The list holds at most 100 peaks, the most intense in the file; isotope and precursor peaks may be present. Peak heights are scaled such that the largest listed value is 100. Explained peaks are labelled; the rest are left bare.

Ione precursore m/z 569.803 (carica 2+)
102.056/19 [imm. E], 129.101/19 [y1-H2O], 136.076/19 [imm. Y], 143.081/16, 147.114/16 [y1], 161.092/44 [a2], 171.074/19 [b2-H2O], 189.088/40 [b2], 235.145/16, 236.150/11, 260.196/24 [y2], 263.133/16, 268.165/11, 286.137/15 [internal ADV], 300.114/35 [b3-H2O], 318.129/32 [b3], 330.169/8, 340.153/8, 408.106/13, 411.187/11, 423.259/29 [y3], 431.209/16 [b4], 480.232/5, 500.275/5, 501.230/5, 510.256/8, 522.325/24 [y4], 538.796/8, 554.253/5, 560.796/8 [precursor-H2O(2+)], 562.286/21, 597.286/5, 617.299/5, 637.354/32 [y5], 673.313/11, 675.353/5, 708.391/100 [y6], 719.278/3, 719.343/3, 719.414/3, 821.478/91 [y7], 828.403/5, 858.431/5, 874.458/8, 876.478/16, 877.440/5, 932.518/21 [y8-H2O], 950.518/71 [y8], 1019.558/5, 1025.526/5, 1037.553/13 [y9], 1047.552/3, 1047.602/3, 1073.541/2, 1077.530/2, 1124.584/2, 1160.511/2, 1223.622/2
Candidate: TSELADVYLK
How sure: near certain
Mods: none; Bond coverage: 9 of 9; Source protein: Uncharacterized protein LOC101509479 (LOC101509479, A0A1S2Z0D4); Observed mass: 1137.591 Da; Order not fixed by the main ion series: none

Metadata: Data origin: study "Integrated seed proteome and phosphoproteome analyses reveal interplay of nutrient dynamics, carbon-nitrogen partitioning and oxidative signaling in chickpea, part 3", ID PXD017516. Species: Cicer arietinum. The peptides result from digestion with trypsin. The data come from TripleTOF 6600.